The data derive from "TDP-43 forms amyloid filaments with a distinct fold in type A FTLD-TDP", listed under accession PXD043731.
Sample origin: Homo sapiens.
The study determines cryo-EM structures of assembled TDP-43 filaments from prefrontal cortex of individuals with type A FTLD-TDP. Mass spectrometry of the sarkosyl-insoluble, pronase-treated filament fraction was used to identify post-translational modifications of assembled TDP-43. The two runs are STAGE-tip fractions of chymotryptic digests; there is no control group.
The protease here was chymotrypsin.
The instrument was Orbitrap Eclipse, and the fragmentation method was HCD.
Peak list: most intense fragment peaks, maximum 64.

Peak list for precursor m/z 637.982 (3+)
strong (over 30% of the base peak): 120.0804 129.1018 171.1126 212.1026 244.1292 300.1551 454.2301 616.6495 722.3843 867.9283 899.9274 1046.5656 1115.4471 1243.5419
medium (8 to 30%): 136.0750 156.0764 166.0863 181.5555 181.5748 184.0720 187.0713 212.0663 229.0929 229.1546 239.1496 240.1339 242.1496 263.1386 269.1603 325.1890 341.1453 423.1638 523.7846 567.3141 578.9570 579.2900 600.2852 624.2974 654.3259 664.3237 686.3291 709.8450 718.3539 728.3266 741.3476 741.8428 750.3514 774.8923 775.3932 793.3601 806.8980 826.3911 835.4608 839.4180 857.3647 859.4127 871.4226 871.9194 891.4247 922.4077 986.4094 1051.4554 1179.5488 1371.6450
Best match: LGELQKKEEEM(ox)RQMF
Confidence: 50%
Lower-ranked matches: LGELQKKEEEMRQM(ox)F (prob. 50%)
Neutral mass: 1910.924 Da
Fragment ions under the best match:
* 120.0804 = immonium F
* 166.0863 = y1
* 171.1126 = b2
* 300.1551 = b3
* 600.2852 = y14+++
* 616.6495 = precursor-CH4SO+++
* 654.3259 = y10-CH4SO++
* 664.3237 = y5-CH4SO
* 686.3291 = y10++
* 718.3539 = y11-CH4SO++
* 728.3266 = y5
* 741.3476 = y11-H2O++
* 741.8428 = y11-NH3++
* 750.3514 = y11++
* 774.8923 = y12-CH4SO++
* 775.3932 = y12-CH4SO++ iso1
* 806.8980 = y12++
* 839.4180 = y13-CH4SO++
* 857.3647 = y6
* 867.9283 = y14-CH4SO++
* 871.4226 = y13++
* 871.9194 = y13++ iso1
* 891.4247 = y14-NH3++
* 899.9274 = y14++
* 922.4077 = y7-CH4SO
* 986.4094 = y7
* 1051.4554 = y8-CH4SO
* 1115.4471 = y8
* 1179.5488 = y9-CH4SO
* 1243.5419 = y9
* 1371.6450 = y10